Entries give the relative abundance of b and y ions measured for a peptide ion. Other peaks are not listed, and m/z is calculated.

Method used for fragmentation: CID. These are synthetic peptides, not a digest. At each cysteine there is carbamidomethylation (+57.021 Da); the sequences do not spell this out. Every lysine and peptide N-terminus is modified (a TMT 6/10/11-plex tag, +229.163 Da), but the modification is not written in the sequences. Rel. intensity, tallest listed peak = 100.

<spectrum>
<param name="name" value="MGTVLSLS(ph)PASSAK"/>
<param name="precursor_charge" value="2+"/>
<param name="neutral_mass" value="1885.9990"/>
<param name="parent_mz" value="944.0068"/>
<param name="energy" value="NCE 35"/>
<mz_array>361.211 376.276 418.232 447.313 519.280 534.345 535.278 618.348 621.377 684.870 692.414 731.432 763.905 789.467 818.464 931.548 956.465 1069.549 1098.547 1156.581 1266.637 1269.665 1353.669 1368.734 1511.738 1526.803</mz_array>
<intensity_array>3 13 2 5 8 8 1 19 11 1 3 29 2 100 18 8 4 4 2 8 3 6 1 1 2 1</intensity_array>
<ann>"b1" "y1" "b2" "y2" "b3" "y3" "y8^2" "b4" "y4" "y11^2" "y5" "b5" "y13^2" "y6" "b6" "b7" "y7" "y8" "b8" "y9" "b10" "y10" "b11" "y11" "b13" "y13"</ann>
</spectrum>

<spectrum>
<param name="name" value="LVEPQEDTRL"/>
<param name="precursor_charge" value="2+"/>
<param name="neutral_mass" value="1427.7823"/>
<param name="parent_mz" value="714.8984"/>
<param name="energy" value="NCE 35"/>
<mz_array>288.203 343.254 389.251 442.323 504.278 543.775 571.365 633.320 649.351 668.418 796.477 858.432 925.519 987.474 1040.546 1086.543 1141.594</mz_array>
<intensity_array>1 13 79 13 4 5 51 1 23 1 5 33 10 8 100 13 2</intensity_array>
<ann>"y2" "b1" "y3" "b2" "y4" "y9^2" "b3" "y5" "b9^2" "b4" "b5" "y7" "b6" "y8" "b7" "y9" "b8"</ann>
</spectrum>

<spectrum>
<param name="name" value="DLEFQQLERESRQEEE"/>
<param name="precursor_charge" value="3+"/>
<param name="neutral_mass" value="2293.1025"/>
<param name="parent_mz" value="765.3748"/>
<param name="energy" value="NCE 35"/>
<mz_array>345.197 458.281 531.744 534.204 587.324 596.265 652.807 690.305 694.872 716.837 734.392 777.337 780.866 802.910 854.400 862.451 880.960 906.380 918.922 975.464 990.509 1009.511 1062.481 1074.032 1103.593 1232.636</mz_array>
<intensity_array>17 12 32 3 76 1 7 7 21 100 28 26 3 11 57 22 9 14 13 61 17 1 8 1 5 14</intensity_array>
<ann>"b1" "b2" "y8^2" "y4" "b3" "y9^2" "y10^2" "y5" "b9^2" "y11^2" "b4" "y6" "y12^2" "b11^2" "y13^2" "b5" "b12^2" "y7" "y14^2" "y15^2" "b6" "b14^2" "y8" "b15^2" "b7" "b8"</ann>
</spectrum>

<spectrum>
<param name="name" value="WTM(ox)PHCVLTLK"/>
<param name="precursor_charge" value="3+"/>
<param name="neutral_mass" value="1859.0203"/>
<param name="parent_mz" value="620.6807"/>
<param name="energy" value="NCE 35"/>
<mz_array>376.276 416.250 449.726 481.799 489.360 517.297 529.741 550.328 579.275 590.407 635.817 664.333 672.372 686.341 703.492 722.896 742.883 802.560 898.444 962.591</mz_array>
<intensity_array>54 2 35 4 43 4 74 2 93 100 59 26 4 22 96 2 11 48 11 26</intensity_array>
<ann>"y1" "b1" "b5^2" "y6^2" "y2" "b2" "b6^2" "y7^2" "b7^2" "y3" "b8^2" "b3" "y9^2" "b9^2" "y4" "y10^2" "b10^2" "y5" "b5" "y6"</ann>
</spectrum>

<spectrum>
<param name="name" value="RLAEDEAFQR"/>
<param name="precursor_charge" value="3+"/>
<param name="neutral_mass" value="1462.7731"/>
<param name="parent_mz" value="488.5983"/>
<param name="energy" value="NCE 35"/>
<mz_array>175.119 193.639 225.627 250.181 285.700 303.178 350.221 386.271 407.735 450.246 472.256 507.775 521.283 570.393 581.309 645.338 650.326 765.353 814.462 894.395 1014.542 1161.610</mz_array>
<intensity_array>8 2 1 1 3 3 14 2 100 12 17 15 20 1 22 26 33 9 1 2 3 2</intensity_array>
<ann>"y1" "b1^2" "y3^2" "b2^2" "b3^2" "y2" "b4^2" "b1" "b5^2" "y3" "b6^2" "b7^2" "y4" "b3" "b8^2" "b9^2" "y5" "y6" "b5" "y7" "b7" "b8"</ann>
</spectrum>

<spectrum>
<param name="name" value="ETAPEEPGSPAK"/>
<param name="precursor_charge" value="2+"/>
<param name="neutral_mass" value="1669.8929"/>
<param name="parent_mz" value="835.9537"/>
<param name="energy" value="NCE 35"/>
<mz_array>359.213 376.276 447.313 460.260 531.298 544.366 570.809 606.327 628.350 631.398 688.419 757.393 785.472 886.436 914.514 983.488 1040.510 1043.557 1127.542 1140.610 1211.647 1295.632 1312.695</mz_array>
<intensity_array>17 15 2 29 47 35 2 1 4 8 6 28 100 62 15 3 4 2 11 77 11 6 12</intensity_array>
<ann>"b1" "y1" "y2" "b2" "b3" "y3" "y9^2" "y10^2" "b4" "y4" "y5" "b5" "y6" "b6" "y7" "b7" "b8" "y8" "b9" "y9" "y10" "b11" "y11"</ann>
</spectrum>

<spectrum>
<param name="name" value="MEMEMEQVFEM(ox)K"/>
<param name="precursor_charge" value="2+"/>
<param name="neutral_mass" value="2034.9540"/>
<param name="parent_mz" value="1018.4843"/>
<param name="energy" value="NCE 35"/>
<mz_array>361.211 376.276 490.253 523.311 621.294 652.354 750.336 773.861 799.422 838.383 881.377 898.491 1010.419 1026.549 1138.478 1155.592 1237.546 1286.632 1384.615 1415.675 1513.657 1546.715 1660.693 1675.758</mz_array>
<intensity_array>16 30 53 21 35 17 94 1 46 3 71 22 12 9 84 21 100 29 36 15 57 17 9 12</intensity_array>
<ann>"b1" "y1" "b2" "y2" "b3" "y3" "b4" "y10^2" "y4" "y11^2" "b5" "y5" "b6" "y6" "b7" "y7" "b8" "y8" "b9" "y9" "b10" "y10" "b11" "y11"</ann>
</spectrum>